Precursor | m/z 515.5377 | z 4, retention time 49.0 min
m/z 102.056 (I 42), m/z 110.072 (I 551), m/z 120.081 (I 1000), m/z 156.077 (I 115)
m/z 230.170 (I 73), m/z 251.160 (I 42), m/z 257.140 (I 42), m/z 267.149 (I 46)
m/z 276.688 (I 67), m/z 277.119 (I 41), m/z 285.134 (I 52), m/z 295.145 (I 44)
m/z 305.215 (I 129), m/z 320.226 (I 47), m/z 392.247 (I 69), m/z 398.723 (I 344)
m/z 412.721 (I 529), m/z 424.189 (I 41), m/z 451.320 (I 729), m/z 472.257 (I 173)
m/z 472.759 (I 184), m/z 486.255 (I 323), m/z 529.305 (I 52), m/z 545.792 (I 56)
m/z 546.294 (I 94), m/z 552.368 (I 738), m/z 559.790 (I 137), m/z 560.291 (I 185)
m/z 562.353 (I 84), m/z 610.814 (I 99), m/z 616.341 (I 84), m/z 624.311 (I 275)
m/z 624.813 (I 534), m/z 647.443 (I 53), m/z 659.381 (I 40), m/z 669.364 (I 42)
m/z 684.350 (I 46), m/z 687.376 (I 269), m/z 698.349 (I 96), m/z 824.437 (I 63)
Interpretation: [TMTpro]-SHSAHFFEFLTK[TMTpro]
ID confidence: 0.99
Mass error: +1.6 ppm
Explained intensity: 74%
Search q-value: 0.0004
Order not fixed by the main ion series: F9-L10
Peak annotations: {"y1": 451.320, "y2": 552.368, "y2^2+": 276.688, "b1": 392.247, "b2": 529.305, "b3": 616.341, "b4": 687.376, "b5": 824.437, "b5^2+": 412.721, "b6^2+": 486.255, "b7^2+": 559.790, "b8^2+": 624.311, "y3-H2O": 647.443, "b4-H2O": 669.364, "a4": 659.381, "internal-HF-CO": 257.140, "internal-FF-CO": 267.149, "internal-FE": 277.119, "internal-HF": 285.134, "internal-FF": 295.145, "internal-FFE": 424.189, "immonium E": 102.056, "immonium H": 110.072, "immonium F": 120.081, "whole tag": 305.215, "b7^2+ isotope": 560.291}

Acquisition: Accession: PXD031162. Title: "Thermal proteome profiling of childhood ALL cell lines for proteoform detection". organism=Homo sapiens. Experimental condition: material: cells; health: childhood B cell precursor acute lymphoblastic leukemia; extract: soluble protein after heat treatment; fraction: 55. The proteins were cleaved with trypsin. These are HCD spectra acquired on Q Exactive HF.